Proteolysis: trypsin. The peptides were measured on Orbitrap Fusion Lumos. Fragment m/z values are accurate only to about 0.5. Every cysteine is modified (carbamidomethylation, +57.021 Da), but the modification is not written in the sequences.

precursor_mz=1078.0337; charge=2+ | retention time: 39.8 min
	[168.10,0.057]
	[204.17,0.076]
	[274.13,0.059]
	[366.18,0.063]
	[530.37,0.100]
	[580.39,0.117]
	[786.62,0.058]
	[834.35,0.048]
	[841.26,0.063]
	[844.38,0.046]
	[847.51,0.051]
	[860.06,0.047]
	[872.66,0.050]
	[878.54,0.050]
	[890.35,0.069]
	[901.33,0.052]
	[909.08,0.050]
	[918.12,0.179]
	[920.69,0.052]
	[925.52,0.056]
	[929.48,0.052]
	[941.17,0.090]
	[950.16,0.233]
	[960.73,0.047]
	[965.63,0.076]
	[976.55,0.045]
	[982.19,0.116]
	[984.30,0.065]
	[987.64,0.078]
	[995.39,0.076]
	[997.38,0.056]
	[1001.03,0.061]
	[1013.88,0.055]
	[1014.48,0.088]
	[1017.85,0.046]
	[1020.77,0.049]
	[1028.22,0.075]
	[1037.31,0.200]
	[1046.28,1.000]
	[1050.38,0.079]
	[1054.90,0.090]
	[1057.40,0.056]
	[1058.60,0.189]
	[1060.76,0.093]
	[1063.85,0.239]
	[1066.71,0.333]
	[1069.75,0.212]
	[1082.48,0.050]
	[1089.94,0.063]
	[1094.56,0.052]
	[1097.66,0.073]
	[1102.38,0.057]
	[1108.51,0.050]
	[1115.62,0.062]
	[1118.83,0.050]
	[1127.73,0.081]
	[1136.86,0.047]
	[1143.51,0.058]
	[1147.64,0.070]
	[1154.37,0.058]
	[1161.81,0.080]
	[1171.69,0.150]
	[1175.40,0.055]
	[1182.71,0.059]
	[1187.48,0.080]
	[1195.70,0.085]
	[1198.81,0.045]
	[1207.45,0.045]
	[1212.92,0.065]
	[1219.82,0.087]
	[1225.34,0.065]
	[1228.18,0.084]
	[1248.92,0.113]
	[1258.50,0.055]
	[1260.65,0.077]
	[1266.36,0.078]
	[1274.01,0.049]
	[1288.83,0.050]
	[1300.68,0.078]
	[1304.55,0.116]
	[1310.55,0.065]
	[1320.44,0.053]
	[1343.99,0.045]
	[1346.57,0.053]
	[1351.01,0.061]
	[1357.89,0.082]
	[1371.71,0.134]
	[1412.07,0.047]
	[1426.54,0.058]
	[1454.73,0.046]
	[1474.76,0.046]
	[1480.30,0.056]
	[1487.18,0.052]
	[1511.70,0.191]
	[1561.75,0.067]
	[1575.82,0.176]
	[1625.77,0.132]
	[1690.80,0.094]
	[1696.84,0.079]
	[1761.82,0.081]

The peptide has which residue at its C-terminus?
R, that is, arginine.

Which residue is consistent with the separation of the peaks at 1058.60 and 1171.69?
The spacing of 113.09 matches leucine or isoleucine (L/I), whose residue mass is 113.08.

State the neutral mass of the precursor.
A neutral mass of 2154.053 Da follows from (m/z − 1.00728) × 2.

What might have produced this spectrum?
KKHADGM[+15.9949]AELGEQVDNLQR - 99%

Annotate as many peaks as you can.
530.37: y4, 580.39: b5, 918.12: b17-H2O^2, 941.17: y17-H2O^2, 950.16: y17^2, 982.19: b18-H2O^2, 1014.48: y18^2, 1058.60: y9, 1097.66: b10, 1171.69: y10, 1300.68: y11, 1371.71: y12, 1575.82: y14, 1625.77: b15, 1690.80: y15, 1761.82: y16

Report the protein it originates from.
Myosin-15 isoform X1 (MYH15, A0ABM5FX89), residues 1194 to 1212.

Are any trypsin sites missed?
Yes: after K1 and K2 (2 in all).

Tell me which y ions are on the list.
y4, y9, y10, y11, y12, y14, y15, y16, y17 and y18.

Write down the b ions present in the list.
b5, b10 and b15.